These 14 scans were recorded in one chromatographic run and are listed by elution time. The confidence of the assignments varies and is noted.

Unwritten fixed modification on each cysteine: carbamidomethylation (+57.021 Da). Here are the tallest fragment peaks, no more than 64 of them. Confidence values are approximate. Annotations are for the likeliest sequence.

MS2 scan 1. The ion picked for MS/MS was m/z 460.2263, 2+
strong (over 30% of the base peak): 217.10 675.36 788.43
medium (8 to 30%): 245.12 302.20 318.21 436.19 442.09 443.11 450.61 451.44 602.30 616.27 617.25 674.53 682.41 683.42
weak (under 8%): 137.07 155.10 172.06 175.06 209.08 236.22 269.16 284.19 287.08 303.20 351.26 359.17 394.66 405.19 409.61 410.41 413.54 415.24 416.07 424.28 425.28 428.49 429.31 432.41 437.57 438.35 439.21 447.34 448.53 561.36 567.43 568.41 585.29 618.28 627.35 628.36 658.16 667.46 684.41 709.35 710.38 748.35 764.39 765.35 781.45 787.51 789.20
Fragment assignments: 155.10 y1; 318.21 y2; 447.34 y3; 561.36 y4; 675.36 y5; 788.43 y6; 245.12 b2; 359.17 b3; 602.30 b5; 429.31 y3-H2O; 585.29 b5-NH3; 748.35 b6-NH3; 217.10 a2; 451.44 prec-H2O++
Peptide call: MLNNEYK(+8.01)
Confidence: 99%
Monoisotopic mass: 918.4361 Da
Source protein: Ribose-phosphate pyrophosphokinase (prs, P65236)

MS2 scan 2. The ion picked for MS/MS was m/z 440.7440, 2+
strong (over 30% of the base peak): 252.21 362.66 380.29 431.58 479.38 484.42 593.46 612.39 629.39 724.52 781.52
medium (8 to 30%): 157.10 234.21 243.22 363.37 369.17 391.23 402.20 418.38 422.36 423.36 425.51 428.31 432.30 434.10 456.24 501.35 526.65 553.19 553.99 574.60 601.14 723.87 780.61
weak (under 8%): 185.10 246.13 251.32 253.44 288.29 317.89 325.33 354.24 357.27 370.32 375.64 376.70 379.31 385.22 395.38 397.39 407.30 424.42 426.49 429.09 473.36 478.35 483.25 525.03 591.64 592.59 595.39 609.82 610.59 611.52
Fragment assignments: 252.21 y2; 380.29 y3; 479.38 y4; 593.46 y5; 724.52 y6; 362.66 y6++; 781.52 y7; 391.23 y7++; 157.10 b2; 288.29 b3; 402.20 b4; 501.35 b5; 629.39 b6; 234.21 y2-H2O; 385.22 b4-NH3; 483.25 b5-H2O; 612.39 b6-NH3; 473.36 a5; 431.58 prec-H2O++
Peptide call: VGMNVQPK(+8.01)
Confidence: 99%
Monoisotopic mass: 879.4728 Da
Source protein: Aminopeptidase PepS (pepS, A0A0H3K9D2)

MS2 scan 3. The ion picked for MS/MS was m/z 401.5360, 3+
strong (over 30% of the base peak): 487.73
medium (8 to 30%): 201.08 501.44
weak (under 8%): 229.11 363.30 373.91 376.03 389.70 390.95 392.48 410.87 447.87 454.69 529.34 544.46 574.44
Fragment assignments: 487.73 y7++; 229.11 b2; 529.34 y4-NH3; 201.08 a2
Peptide call: DIYEK(+8.01)DFEK(+8.01)
Confidence: 70%

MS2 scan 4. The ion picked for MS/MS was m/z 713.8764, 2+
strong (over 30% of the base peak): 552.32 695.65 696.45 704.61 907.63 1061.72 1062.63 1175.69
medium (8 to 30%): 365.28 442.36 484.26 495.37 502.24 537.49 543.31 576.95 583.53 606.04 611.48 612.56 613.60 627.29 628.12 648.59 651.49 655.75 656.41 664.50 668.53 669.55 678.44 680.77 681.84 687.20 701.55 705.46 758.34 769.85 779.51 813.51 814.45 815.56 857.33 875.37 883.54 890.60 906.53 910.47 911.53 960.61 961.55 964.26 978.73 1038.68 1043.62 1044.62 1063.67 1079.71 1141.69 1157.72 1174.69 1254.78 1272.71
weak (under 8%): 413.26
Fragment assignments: 495.37 y4; 552.32 y5; 651.49 y6; 779.51 y7; 907.63 y8; 978.73 y9; 1079.71 y10; 606.04 y11++; 875.37 b8; 1272.71 b12; 890.60 y8-NH3; 1062.63 y10-NH3; 502.24 b5-H2O; 758.34 b7-H2O; 1141.69 b11-H2O; 704.61 prec-H2O++; 1063.67 y10-NH3 13C
Peptide call: ESMTAQQVGNIIK(+8.01)
Confidence: 99%
Monoisotopic mass: 1425.7377 Da
Source protein: Glycerate kinase (NWMN_2331, A0A0H3KIN2)

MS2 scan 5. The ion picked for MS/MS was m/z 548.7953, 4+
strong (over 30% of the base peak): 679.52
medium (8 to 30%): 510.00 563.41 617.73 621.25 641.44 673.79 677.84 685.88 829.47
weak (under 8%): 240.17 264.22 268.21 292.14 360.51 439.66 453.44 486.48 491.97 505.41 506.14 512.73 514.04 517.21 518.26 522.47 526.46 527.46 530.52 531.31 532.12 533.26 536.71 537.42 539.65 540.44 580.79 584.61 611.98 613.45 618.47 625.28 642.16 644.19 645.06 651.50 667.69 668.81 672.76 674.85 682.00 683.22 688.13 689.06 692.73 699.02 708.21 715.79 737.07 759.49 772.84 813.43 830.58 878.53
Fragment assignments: none
Peptide call: none found

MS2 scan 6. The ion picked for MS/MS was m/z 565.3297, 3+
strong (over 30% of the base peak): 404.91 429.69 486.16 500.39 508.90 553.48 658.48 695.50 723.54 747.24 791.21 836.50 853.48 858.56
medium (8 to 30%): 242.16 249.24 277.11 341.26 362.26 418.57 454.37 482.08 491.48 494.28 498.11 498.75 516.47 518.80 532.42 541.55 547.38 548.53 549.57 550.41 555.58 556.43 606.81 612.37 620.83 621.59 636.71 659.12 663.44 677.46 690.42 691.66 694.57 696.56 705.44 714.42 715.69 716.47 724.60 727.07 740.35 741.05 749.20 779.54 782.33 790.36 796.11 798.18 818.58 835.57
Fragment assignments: 242.16 y2; 341.26 y3; 454.37 y4; 695.50 y6; 858.56 y7; 429.69 y7++; 486.16 y8++; 747.24 y12++; 791.21 y13++; 723.54 b6; 362.26 b6++; 836.50 b7; 500.39 b8++; 620.83 b10++; 727.07 b12++; 705.44 b6-H2O; 550.41 y9++ or y5-NH3; 677.46 b11++ or y6-H2O; 696.56 y6 13C; 724.60 b6 13C
Peptide call: LSK(+8.01)EEQLYQLIVSK(+8.01)
Confidence: 99%
Monoisotopic mass: 1692.9633 Da
Source protein: DNA mismatch repair protein MutL (mutL, A6QGJ5)

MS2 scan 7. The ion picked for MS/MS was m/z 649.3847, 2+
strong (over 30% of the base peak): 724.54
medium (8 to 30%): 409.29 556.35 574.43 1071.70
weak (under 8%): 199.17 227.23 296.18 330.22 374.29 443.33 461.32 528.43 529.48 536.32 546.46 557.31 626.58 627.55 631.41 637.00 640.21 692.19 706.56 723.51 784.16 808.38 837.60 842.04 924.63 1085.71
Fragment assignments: 627.55 y7; 724.54 y8; 837.60 y9; 924.63 y10; 1071.70 y11; 536.32 y11++; 227.23 b2; 374.29 b3; 461.32 b4; 574.43 b5; 443.33 b4-H2O; 556.35 b5-H2O; 546.46 a5; 557.31 b5-H2O 13C
Peptide call: LIFSIPGSTGAVK(+8.01)
Confidence: 90%
Monoisotopic mass: 1296.7533 Da
Source protein: Molybdenum cofactor biosynthesis protein B (moaB, P65406)

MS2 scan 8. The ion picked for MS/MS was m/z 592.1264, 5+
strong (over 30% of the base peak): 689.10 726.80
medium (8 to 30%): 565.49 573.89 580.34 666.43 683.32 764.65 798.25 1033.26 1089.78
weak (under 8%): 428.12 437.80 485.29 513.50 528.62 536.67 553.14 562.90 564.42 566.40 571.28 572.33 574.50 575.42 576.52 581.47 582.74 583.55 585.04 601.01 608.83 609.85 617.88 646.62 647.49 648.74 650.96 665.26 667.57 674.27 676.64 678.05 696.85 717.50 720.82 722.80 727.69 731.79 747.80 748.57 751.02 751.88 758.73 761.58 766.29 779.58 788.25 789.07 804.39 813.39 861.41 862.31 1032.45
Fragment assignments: 565.49 y5; 666.43 y6; 1033.26 b17++; 689.10 b17+++; 726.80 b18+++; 764.65 b19+++; 798.25 b20+++; 683.32 b17-H2O+++; 1089.78 b18++ or b9; 566.40 y5 13C; 667.57 y6 13C
Peptide call: ETIR(+10.01)HPETDEIIIR(+10.01)PDELITPEIAK(+8.01)
Confidence: 90%
Monoisotopic mass: 2955.5911 Da

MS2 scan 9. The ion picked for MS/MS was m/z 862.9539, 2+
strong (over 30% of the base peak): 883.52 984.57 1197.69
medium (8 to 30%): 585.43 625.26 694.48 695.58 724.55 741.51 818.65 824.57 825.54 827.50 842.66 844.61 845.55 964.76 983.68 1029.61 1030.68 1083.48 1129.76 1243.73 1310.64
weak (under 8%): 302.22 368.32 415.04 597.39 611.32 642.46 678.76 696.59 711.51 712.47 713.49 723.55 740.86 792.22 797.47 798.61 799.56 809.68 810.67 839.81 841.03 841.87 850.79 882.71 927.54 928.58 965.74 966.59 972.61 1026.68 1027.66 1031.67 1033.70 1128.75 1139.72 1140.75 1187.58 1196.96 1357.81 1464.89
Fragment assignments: 883.52 y9; 984.57 y10; 1083.48 y11; 1197.69 y12; 1310.64 y13; 302.22 b3; 642.46 b6; 741.51 b7; 842.66 b8; 723.55 b7-H2O; 724.55 b7-NH3; 824.57 b8-H2O; 713.49 a7; 1026.68 a10
Peptide call: IMGILNVTPDSLSDGGK(+8.01)
Confidence: 90%
Monoisotopic mass: 1723.8906 Da
Source protein: Dihydropteroate synthase (folP, A0A0H3K750)

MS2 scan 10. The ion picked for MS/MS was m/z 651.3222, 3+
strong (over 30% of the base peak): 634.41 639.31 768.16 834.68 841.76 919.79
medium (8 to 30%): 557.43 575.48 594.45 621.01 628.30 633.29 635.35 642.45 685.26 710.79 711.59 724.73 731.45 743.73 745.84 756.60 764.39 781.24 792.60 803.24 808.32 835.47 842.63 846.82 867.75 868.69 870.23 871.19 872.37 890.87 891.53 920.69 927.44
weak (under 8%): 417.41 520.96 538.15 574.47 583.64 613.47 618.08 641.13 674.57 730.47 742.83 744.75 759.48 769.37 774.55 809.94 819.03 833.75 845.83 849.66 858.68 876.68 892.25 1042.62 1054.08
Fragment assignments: 575.48 y5; 731.45 y7; 557.43 y11++; 724.73 y14++; 768.16 y15++; 819.03 y16++; 876.68 y17++
Peptide call: SIDTSMGFTPLAGVTMGTR(+10.01)
Confidence: 50%

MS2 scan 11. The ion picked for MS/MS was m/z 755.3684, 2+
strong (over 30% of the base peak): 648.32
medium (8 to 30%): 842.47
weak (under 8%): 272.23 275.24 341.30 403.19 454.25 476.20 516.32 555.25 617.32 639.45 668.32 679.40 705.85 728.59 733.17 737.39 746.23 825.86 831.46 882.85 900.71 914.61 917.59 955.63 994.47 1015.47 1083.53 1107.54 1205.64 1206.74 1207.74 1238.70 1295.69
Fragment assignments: 272.23 y2; 403.19 y3; 516.32 y4; 679.40 y5; 842.47 y6; 955.63 y7; 1083.53 y8; 1295.69 y10; 648.32 y10++; 705.85 y11++; 555.25 b5; 668.32 b6; 831.46 b7; 994.47 b8; 1107.54 b9; 1238.70 b10; 639.45 y10-H2O++
Peptide call: VDPDQLYYLMSR(+10.01)
Confidence: 99%
Monoisotopic mass: 1508.7209 Da
Source protein: FeS assembly protein SufD (sufD, A0A0H3KFA1)

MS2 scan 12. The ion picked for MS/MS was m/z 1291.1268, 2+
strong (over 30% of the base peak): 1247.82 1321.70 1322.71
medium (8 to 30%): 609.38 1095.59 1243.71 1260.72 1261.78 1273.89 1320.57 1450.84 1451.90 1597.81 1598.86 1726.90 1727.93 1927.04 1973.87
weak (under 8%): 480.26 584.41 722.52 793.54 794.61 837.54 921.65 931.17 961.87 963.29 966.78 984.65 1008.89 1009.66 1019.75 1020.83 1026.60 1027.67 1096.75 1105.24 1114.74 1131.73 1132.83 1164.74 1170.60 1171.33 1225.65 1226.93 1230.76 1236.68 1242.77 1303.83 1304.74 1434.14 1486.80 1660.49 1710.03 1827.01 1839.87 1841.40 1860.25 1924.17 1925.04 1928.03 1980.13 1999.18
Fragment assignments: 609.38 y5; 722.52 y6; 793.54 y7; 921.65 y8; 1095.59 y10; 1321.70 y12; 1450.84 y13; 1597.81 y14; 1726.90 y15; 1839.87 y16; 1927.04 y17; 1170.60 y21++; 584.41 b5; 984.65 b9; 1131.73 b10; 1260.72 b11; 1486.80 b13; 1303.83 y12-H2O; 1304.74 y12-NH3; 1980.13 y18-H2O; 1225.65 y22-H2O++; 837.54 b8-H2O; 1242.77 b11-H2O; 1243.71 b11-NH3; 794.61 y7 13C; 1096.75 y10 13C; 1261.78 b11 13C; 1322.71 y12 13C; 1451.90 y13 13C; 1727.93 y15 13C; 1928.03 y17 13C
Peptide call: LQLNDASLEFEPESSQALGFGYR(+10.01)
Confidence: 99%
Monoisotopic mass: 2580.2372 Da
Source protein: Elongation factor 4 (lepA, A6QHC7)

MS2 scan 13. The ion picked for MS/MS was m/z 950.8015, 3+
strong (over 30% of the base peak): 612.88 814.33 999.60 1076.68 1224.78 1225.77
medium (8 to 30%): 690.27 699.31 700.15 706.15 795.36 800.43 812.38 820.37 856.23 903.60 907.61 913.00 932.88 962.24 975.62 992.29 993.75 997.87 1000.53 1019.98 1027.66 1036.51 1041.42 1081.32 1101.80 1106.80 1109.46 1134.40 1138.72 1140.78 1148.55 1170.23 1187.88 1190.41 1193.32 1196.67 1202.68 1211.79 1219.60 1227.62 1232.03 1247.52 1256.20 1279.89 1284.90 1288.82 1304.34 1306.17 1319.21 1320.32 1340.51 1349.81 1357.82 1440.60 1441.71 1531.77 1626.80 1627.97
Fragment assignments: 690.27 y6; 999.60 y9; 1224.78 y11; 612.88 y11++; 820.37 y15++; 856.23 y16++; 1019.98 y19++; 1076.68 y20++; 699.31 b6; 812.38 b7; 1027.66 b9; 1140.78 b10; 1211.79 b11; 1440.60 b14; 1626.80 b15; 814.33 b15++; 1081.32 b20++; 1138.72 b21++; 795.36 b7-NH3; 1000.53 y9 13C; 1225.77 y11 13C; 1441.71 b14 13C
Peptide call: EVPQNMLSQLADGGWPQPIVDAYGEK(+8.01)
Confidence: 90%
Monoisotopic mass: 2849.3785 Da
Source protein: Putative peptidyl-prolyl cis-trans isomerase (SAV0954, Q99VD4)

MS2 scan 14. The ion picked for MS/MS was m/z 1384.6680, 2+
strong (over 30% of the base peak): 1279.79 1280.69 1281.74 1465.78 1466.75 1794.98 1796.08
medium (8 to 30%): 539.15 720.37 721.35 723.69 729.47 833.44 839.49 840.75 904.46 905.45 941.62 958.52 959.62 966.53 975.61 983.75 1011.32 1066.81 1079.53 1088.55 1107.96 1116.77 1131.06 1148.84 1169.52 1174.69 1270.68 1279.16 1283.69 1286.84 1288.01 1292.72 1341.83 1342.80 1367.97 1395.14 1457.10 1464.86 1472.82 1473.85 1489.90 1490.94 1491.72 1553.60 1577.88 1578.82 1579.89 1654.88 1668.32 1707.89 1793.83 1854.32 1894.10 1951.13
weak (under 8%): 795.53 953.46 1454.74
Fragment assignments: 720.37 y6; 833.44 y7; 904.46 y8; 1279.79 y11; 1464.86 y13; 1577.88 y14; 1793.83 y16; 1116.77 y20++; 975.61 b9; 1489.90 b14; 958.52 b9-NH3; 1174.69 b11-NH3; 1472.82 b14-NH3; 721.35 y6 13C; 905.45 y8 13C; 959.62 b9-NH3 13C; 1473.85 b14-NH3 13C
Peptide call: TNSAYPELVSELANPFMAIYDTDAK(+8.01)
Confidence: 90%
Monoisotopic mass: 2767.3142 Da
Source protein: ABC transporter, substrate-binding protein (NWMN_0173, A0A0H3KDN6)

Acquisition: Taxon: Staphylococcus aureus subsp. aureus str. Newman. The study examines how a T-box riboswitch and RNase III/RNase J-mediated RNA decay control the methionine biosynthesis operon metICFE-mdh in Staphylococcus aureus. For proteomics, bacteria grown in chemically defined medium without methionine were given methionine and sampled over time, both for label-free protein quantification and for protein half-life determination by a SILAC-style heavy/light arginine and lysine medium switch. Protease: trypsin. The peptide ions were fragmented by CID. Low-resolution MS/MS; allow 0.5 m/z on fragment masses.